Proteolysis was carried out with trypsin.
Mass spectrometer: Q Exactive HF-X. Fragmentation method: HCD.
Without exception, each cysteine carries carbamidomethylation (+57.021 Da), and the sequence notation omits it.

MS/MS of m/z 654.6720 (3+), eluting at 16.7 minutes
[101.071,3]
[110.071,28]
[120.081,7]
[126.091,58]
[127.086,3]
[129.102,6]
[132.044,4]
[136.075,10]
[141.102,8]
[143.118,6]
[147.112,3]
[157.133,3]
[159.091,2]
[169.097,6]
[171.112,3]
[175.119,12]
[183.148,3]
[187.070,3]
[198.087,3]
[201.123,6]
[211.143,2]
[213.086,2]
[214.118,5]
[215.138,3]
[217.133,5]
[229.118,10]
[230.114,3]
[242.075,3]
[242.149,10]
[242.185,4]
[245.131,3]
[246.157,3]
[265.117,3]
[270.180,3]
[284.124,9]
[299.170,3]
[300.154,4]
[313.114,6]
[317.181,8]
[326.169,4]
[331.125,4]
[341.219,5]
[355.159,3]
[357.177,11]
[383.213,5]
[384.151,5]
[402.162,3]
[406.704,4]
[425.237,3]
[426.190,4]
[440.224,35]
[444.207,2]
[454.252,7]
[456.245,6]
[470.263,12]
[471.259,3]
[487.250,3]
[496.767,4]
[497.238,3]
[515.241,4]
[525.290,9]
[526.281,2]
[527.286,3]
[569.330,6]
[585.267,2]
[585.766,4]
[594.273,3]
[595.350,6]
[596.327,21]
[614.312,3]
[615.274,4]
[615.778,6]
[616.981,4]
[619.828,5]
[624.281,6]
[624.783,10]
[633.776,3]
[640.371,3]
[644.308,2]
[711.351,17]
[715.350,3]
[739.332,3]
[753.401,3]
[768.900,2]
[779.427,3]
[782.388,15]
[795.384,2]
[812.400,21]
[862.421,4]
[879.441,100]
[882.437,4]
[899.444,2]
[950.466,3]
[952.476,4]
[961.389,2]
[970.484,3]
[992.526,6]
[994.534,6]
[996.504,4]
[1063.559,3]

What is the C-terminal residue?
R (arginine).

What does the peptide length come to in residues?
20 residues.

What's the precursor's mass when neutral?
The neutral mass is 1960.994 Da, from (m/z − 1.00728) × 3.

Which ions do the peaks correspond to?
y9 879.441
imm. K(ac)-17 126.091
y9^2 440.224
imm. H 110.071
y6 596.327
y7 711.351
y8 782.388
b4 470.263
y1 175.119
internal-DAK(+42.01) 357.177
internal-AK(+42.01) 242.149
b2 229.118
y5 525.290
internal-PAD 284.124
internal-PA-28 141.102
y4 454.252
y10 992.526
b5 569.330
imm. K(ac) 143.118
internal-PA 169.097
a2 201.123
internal-DAK(+42.01)V 456.245
internal-AAA 214.118
y3 383.213
internal-AK(+42.01)V 341.219
b10-18 952.476
b8^2 406.704
internal-ADGS 331.125
b3 300.154
y19^3 616.981
internal-K(+42.01)V-28 242.185
y9-17 862.421
y10^2 496.767
internal-K(+42.01)V 270.180
b6 640.371
y2 246.157
internal-LP-28 183.148
internal-PADAAA 497.238
internal-PADA 355.159
b10 970.484
internal-VA 171.112
y11 1063.559
internal-DA 187.070
internal-LP 211.143
b8-17 795.384
b9 899.444

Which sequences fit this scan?
LDAK(+42.01)VADGSALPADAAAHAR - 0.99